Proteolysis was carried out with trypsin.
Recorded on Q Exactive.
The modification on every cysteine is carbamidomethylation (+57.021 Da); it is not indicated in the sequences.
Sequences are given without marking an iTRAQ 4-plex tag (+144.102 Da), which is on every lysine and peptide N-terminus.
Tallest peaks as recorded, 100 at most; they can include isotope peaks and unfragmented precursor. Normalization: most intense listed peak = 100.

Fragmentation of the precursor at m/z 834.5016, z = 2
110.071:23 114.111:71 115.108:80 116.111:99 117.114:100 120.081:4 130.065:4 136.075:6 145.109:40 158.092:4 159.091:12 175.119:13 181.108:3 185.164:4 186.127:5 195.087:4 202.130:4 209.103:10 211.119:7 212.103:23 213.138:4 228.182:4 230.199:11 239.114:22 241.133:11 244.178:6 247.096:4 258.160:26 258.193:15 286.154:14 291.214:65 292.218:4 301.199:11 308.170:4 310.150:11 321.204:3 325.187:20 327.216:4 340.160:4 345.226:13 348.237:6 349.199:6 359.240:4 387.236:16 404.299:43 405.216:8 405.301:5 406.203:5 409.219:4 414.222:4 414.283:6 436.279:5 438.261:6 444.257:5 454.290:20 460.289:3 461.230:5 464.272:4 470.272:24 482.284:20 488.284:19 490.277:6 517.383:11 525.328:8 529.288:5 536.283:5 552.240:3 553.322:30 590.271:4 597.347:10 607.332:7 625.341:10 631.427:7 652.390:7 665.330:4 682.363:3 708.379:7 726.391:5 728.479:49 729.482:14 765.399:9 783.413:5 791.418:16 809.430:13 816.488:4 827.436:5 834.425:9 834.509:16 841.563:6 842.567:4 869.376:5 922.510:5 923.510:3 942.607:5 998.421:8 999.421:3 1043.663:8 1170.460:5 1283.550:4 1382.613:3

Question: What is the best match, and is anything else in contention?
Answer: LETHTTLPNILK (almost certain)

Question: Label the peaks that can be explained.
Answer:
m/z 117.114: reporter ion
m/z 116.111: reporter ion
m/z 115.108: reporter ion
m/z 114.111: reporter ion
m/z 291.214: y1
m/z 728.479: y5
m/z 404.299: y2
m/z 145.109: tag ion
m/z 470.272: b3-H2O
m/z 110.071: Imm-H
m/z 325.187: internal LPN
m/z 488.284: b3
m/z 387.236: b2
m/z 258.193: b1
m/z 729.482: y5 iso1
m/z 809.430: b6-H2O
m/z 230.199: a1
m/z 517.383: y3
m/z 625.341: b4
m/z 597.347: a4
m/z 405.216: b6-H2O²⁺
m/z 1043.663: y8
m/z 708.379: b5-H2O
m/z 631.427: y4
m/z 607.332: b4-H2O
m/z 841.563: y6
m/z 942.607: y7
m/z 922.510: b7-H2O
m/z 405.301: y2 iso1
m/z 726.391: b5
m/z 827.436: b6
m/z 340.160: internal THT
m/z 292.218: y1 iso1
m/z 359.240: a2
m/z 414.222: b6²⁺
m/z 842.567: y6 iso1
m/z 460.289: a3
m/z 923.510: b7-H2O iso1

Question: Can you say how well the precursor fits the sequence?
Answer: The mass error is +1.5 ppm, as the calculated m/z is 834.5003.

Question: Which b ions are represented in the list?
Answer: b1, b2, b3, b4, b5 and b6.

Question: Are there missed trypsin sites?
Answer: No.

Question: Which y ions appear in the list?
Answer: y1, y2, y3, y4, y5, y6, y7 and y8.